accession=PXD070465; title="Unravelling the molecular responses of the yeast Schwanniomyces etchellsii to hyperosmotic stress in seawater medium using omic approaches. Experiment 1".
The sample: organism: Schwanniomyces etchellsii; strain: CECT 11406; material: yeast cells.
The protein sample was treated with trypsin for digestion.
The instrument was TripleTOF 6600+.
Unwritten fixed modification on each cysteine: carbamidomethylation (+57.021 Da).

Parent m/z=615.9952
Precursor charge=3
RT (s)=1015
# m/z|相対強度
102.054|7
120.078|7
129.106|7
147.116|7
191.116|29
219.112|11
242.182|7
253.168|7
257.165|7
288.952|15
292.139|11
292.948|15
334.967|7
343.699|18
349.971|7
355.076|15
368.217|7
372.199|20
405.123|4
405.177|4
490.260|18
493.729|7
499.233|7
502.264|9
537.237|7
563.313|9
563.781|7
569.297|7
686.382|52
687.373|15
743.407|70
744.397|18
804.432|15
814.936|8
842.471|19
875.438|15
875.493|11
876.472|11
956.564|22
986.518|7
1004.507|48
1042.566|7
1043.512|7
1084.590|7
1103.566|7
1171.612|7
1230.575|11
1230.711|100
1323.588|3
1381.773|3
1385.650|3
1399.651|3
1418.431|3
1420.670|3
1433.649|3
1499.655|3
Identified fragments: 490.260 y4; 686.382 y6; 343.699 y6^2+; 743.407 y7; 372.199 y7^2+; 842.471 y8; 1042.566 y10; 1171.612 y11; 219.112 b2; 804.432 b7; 1004.507 b9; 1103.566 b10; 191.116 a2; 102.054 Imm-E; 120.078 Imm-F
Leading candidate: AFNTKIEAEVGPVTNQK
Posterior probability: 0.90
Competing matches: none in contention
Modifications: none | Mass error: +0.3 ppm | Share of listed intensity explained: 44% | Cleavages seen: 7 of 16 | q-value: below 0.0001 | Measured neutral mass: 1844.964 Da